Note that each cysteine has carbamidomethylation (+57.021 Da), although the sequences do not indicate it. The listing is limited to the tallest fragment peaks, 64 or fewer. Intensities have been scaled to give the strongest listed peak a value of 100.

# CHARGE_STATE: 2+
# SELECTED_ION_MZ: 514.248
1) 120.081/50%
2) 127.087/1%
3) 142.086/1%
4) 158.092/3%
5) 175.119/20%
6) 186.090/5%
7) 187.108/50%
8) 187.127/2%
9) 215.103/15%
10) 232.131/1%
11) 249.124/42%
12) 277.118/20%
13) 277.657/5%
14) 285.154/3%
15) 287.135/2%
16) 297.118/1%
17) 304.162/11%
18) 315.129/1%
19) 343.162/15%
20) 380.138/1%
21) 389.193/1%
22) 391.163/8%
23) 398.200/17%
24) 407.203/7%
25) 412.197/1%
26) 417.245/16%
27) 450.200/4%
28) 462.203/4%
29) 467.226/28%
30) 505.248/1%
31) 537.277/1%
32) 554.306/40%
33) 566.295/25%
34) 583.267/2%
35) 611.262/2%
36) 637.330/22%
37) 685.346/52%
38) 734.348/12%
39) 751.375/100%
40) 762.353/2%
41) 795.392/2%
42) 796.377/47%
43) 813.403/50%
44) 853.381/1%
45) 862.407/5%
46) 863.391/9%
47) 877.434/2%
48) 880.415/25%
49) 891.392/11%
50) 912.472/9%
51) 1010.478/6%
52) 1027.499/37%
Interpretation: FENAVYER (confident)
Molecular formula: C46H66N12O15
Calculated mass: 1026.4771 Da
Share of listed intensity explained: 50%
Bond coverage: 7 of 7
From protein: Protein bark beetle isoform X1 (LOC113497470, A0A7E5VX16)
Position in protein: 270-277
Organism: Trichoplusia ni
Precursor neutral mass: 1026.481 Da
Residues whose order the peaks leave open: none
Ion assignments:
120.081	imm. F
158.092	y1-NH3
175.119	y1
249.124	a2
277.118	b2
285.154	NAV internal
287.135	y2-NH3
297.118	ENA-H2O internal
304.162	y2
315.129	ENA internal
391.163	b3
450.200	y3-NH3
462.203	b4
467.226	y3
505.248	parent-H2O++
566.295	y4
637.330	y5
734.348	y6-NH3
751.375	y6
853.381	b7
862.407	y7-H2O
863.391	y7-NH3
880.415	y7

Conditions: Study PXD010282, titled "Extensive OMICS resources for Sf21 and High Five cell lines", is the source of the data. The study's record names Spodoptera frugiperda and Trichoplusia ni. Recorded for this sample: strain: High Five; material: cells; extract: tryptic peptides, high pH reversed-phase prefractionated; method: MaxQuant Andromeda peak list, HCD FTMS. The peptides result from digestion with trypsin. Multiply charged fragments may be listed at their singly charged m/z, since the data were charge-deconvoluted.